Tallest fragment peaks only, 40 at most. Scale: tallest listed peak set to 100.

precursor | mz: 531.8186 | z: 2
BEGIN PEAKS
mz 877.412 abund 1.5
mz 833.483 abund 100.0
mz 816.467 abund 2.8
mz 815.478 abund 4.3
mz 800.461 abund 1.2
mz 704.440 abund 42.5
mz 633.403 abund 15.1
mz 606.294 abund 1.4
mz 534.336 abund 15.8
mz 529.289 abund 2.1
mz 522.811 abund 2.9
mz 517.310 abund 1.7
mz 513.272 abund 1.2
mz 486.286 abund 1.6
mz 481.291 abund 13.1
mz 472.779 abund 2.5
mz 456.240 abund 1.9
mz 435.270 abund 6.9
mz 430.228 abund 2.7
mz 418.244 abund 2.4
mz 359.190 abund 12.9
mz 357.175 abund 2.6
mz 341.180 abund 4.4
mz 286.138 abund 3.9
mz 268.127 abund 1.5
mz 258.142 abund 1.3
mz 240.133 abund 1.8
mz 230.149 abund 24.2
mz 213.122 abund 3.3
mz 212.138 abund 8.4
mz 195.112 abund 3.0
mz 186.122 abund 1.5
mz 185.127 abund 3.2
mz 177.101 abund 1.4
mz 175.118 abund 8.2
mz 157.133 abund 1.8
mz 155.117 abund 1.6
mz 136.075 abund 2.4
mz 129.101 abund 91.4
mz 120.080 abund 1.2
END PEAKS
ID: TKEAVVFLR, probability 0.99
Matched intensity: 69%; Bond coverage: 7 of 8; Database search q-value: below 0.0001; Protein: Large ribosomal subunit protein uL4 (rpl-4, O02056); Species: Caenorhabditis elegans; Neutral mass: 1061.623 Da; Residues whose order the peaks leave open: F7-L8
Peak assignments: 120.080 (immonium F), 175.118 (y1+), 212.138 (b2-H2O+), 213.122 (b2-NH3+), 230.149 (b2+), 240.133 (internal-KE-H2O), 258.142 (internal-KE), 341.180 (b3-H2O+), 359.190 (b3+), 418.244 (y3-NH3+), 430.228 (b4+), 435.270 (y3+), 472.779 (y8-NH3++), 481.291 (y8++), 517.310 (y4-NH3+), 522.811 (prec-H2O++), 529.289 (b5+), 534.336 (y4+), 633.403 (y5+), 704.440 (y6+), 815.478 (y7-H2O+), 833.483 (y7+)

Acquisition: The analysed material came from Caenorhabditis elegans. Digestion of the proteins employed trypsin. Tandem mass spectra were obtained on Orbitrap Exploris 480 by means of HCD fragmentation.